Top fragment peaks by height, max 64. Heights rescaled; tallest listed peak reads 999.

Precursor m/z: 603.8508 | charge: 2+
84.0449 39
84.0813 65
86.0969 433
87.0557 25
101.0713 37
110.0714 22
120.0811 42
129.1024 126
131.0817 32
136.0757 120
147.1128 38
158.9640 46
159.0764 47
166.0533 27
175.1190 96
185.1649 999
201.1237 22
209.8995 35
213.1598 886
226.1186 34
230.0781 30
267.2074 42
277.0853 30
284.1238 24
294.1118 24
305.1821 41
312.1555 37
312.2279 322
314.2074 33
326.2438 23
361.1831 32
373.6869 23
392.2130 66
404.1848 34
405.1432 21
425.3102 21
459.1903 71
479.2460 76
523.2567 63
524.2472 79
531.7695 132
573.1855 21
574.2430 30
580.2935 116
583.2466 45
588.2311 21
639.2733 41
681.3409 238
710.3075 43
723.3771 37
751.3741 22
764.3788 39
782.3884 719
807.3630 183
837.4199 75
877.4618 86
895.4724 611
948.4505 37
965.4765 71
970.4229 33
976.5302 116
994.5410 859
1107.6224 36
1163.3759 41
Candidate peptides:
#1 VIVLTTTSSSAK: almost certain
Modified residues: none | Elemental formula: C52H95N13O19 | Calculated monoisotopic mass: 1205.6867 Da | Mass error: +0.3 ppm | Share of listed intensity explained: 76% | Cleavages seen: 10 of 11 | Source protein: Glucose/ribitol dehydrogenase family protein (sdr-1, A0A060HH82) | Location: 365-376 | Neutral mass: 1205.687 Da | Residues the ladder does not order: S10-A11
Fragment assignments: {"y1 +K": 147.1128, "y3 +SA": 305.1821, "y4 +S": 392.2130, "y5 +S": 479.2460, "y6 +T": 580.2935, "y7 +T": 681.3409, "y8 +T": 782.3884, "y9 +L": 895.4724, "y10 +V": 994.5410, "y11 +I": 1107.6224, "b2 +VI": 213.1598, "b3 +V": 312.2279, "b4 +L": 425.3102, "y1-H2O": 129.1024, "y2-NH3": 201.1237, "y8-H2O": 764.3788, "y9-H2O": 877.4618, "y10-H2O": 976.5302, "a2": 185.1649, "int. SA-CO": 131.0817, "int. SA": 159.0764, "int. VLT": 314.2074, "int. IVL": 326.2438, "Imm-K-NH3": 84.0813, "Imm-L/I": 86.0969}

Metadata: Derived from Nitrososphaera viennensis EN76. Sample details: strain: EN76; material: membrane fraction; medium: freshwater medium with ammonium chloride and pyruvate; setting: continuous bioreactor culture; extract: n-dodecyl-beta-D-maltoside solubilised membrane proteins, gel bands. The protein sample was treated with trypsin for digestion. MS/MS acquired on Q Exactive HF. Fragment m/z values are singly charged equivalents where a charge could be assigned, and as recorded otherwise.